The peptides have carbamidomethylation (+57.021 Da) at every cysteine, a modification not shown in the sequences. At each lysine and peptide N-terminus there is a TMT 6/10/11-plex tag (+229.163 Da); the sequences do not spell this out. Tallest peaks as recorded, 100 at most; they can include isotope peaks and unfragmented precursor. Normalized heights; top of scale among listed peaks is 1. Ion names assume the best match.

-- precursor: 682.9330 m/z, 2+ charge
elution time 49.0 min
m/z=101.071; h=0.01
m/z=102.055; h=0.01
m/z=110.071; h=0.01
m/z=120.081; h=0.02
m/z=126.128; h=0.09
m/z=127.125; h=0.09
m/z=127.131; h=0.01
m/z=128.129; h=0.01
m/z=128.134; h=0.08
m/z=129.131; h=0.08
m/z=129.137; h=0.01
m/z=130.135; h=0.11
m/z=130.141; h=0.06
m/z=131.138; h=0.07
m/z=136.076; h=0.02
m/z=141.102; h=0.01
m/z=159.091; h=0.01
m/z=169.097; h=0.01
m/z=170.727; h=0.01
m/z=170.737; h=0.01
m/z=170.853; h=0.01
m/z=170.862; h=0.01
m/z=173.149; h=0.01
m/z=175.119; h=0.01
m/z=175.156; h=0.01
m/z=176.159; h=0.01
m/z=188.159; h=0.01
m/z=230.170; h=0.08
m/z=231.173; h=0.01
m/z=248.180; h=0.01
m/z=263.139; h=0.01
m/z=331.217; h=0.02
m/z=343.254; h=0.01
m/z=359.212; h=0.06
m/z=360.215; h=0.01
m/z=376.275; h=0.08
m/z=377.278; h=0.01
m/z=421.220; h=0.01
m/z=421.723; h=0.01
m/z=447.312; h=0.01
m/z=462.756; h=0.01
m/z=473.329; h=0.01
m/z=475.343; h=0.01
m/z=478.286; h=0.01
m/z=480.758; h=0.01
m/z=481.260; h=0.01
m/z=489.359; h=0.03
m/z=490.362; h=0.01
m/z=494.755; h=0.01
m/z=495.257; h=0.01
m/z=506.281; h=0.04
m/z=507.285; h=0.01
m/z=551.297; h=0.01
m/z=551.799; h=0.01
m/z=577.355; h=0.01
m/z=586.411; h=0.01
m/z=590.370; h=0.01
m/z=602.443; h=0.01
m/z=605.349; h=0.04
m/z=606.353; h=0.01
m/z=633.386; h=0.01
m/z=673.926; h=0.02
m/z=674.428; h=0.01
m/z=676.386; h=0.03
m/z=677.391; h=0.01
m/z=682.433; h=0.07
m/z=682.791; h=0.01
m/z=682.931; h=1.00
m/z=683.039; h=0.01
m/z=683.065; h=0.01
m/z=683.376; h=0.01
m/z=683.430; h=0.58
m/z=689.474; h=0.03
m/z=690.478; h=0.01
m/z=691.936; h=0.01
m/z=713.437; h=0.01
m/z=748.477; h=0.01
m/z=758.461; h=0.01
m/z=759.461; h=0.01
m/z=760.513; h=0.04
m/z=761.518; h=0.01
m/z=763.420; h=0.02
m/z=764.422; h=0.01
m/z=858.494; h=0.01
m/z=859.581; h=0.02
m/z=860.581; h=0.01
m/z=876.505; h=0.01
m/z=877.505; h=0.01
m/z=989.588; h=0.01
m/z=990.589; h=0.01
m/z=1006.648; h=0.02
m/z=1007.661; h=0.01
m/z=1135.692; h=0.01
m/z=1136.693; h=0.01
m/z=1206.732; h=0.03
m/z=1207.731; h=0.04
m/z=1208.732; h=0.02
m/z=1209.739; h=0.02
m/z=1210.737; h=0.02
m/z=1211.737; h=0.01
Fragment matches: y1 +K 376.28, y2 +L 489.36, y3 +L 602.44, y4 +S 689.47, y5 +A 760.51, y6 +V 859.58, y7 +F 1006.65, b1 +E 359.21, b2 +F 506.28, b3 +V 605.35, b4 +A 676.39, b5 +S 763.42, b6 +L 876.51, b7 +L 989.59, b6-H2O 858.49, a1 331.22, a2 478.29, a3 577.36, precursor-H2O^2 673.93, precursor^2 682.93, imm E 102.06, imm F 120.08, tag ion 230.17, reporter 126.13, reporter 127.13, reporter 127.13, reporter 128.13, reporter 128.13, reporter 129.13, reporter 129.14, reporter 130.14, reporter 130.14, reporter 131.14, tag ion iso1 231.17, b1 iso1 360.22, y1 iso1 377.28, y2 iso1 490.36, b2 iso1 507.29, b3 iso1 606.35, precursor-H2O^2 iso1 674.43, b4 iso1 677.39, y4 iso1 690.48, y5 iso1 761.52, b5 iso1 764.42, y6 iso1 860.58, b6 iso1 877.51, b7 iso1 990.59
Interpretation: EFVASLLK
ID confidence: 99%
Mods: only the fixed ones; Molecular formula: C59[13C]8H111N11[15N]2O16; Theoretical neutral mass: 1363.8481 Da; Mass error: +2.5 ppm; Matched intensity: 67%; Backbone bonds with an ion: 7 of 7; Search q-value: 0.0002; Protein's organism: Oceanidesulfovibrio marinus; Neutral mass: 1363.851 Da

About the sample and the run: The sample was obtained from Oceanidesulfovibrio marinus. Recorded for this sample: run type: fraction series; strain: CS1; material: cells. Digestion enzyme: trypsin. Acquisition: HCD on Q Exactive Plus.